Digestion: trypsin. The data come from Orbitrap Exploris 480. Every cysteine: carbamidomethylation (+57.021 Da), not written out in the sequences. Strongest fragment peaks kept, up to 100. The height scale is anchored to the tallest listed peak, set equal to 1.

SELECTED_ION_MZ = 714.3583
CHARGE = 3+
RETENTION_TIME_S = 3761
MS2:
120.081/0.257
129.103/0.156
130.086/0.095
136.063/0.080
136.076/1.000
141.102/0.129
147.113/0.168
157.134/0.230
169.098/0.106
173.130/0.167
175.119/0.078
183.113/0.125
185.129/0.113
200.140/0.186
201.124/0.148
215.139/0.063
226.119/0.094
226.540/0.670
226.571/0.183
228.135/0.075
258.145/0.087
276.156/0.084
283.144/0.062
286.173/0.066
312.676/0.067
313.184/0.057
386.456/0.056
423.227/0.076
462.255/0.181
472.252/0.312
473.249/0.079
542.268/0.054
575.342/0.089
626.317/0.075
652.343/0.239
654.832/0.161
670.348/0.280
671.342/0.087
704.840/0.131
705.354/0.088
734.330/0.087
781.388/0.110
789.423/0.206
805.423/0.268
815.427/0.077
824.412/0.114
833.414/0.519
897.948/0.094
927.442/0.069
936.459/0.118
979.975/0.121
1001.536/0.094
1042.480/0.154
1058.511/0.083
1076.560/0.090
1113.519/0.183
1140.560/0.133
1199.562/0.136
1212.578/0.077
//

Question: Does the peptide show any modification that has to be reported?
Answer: Yes, the peptide has oxidation on M12.

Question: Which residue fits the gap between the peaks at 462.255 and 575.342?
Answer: Here the gap is 113.087, a match for leucine or isoleucine (L/I) with its residue mass of 113.084.

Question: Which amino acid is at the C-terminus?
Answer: Lysine (K).

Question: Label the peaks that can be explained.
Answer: 147.113 [y1+]; 276.156 [y2+]; 462.255 [y4+]; 575.342 [y5+]; 789.423 [y7+]; 936.459 [y8+]; 542.268 [y9++]; 1140.560 [y10+]; 654.832 [y12++]; 472.252 [b4+]; 670.348 [b6+]; 833.414 [b7+]; 1058.511 [b10+]; 734.330 [b13++]; 129.103 [y1-H2O+]; 130.086 [y1-NH3+]; 258.145 [y2-H2O+]; 1076.560 [y10-CH4SO+]; 120.081 [b2-NH3++]; 652.343 [b6-H2O+]; 805.423 [a7+]; 141.102 [int PA-CO]; 169.098 [int PA]; 173.130 [int IS-CO]; 183.113 [int IS-H2O]; 201.124 [int IS]; 226.119 [int PAG]; 136.076 [imm Y]

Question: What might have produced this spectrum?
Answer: VRTDPTYPAGFM[Oxidation]DVISVEK
Posterior probability: 0.99

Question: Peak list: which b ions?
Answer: b4, b6, b7, b10 and b13.

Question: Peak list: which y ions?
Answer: y1, y2, y4, y5, y7, y8, y9, y10 and y12.